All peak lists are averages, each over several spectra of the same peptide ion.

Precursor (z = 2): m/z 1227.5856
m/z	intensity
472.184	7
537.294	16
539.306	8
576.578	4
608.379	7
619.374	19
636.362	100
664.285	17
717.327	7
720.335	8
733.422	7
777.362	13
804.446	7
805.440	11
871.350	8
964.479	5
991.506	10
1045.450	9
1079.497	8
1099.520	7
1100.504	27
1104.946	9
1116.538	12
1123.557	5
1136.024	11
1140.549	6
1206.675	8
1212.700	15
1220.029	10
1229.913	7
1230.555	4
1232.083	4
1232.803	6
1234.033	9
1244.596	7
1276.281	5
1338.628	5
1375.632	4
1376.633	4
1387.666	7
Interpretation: PSAPALVPAC(cam)DMQEPLLAESSDR (confidence 90%)
Modifications: carbamidomethylation on C10 | Formula: C103H168N28O37S2 | Monoisotopic mass: 2453.1567 Da | Matched intensity: 47% | Order not shown by the fragments: P1-L6, E14-L16, A18-R23
Ions assigned: 636.362 b7, 664.285 y6, 537.294 b6, 777.362 y7, 1116.538 y10, 1079.497 b11, 804.446 b9, 1099.520 y10-NH3, 733.422 b8, 1244.596 y11, 964.479 b10, 1376.633 y12 13C, 1375.632 y12

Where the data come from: Taxon: Zea mays. Spectra were acquired by CID fragmentation.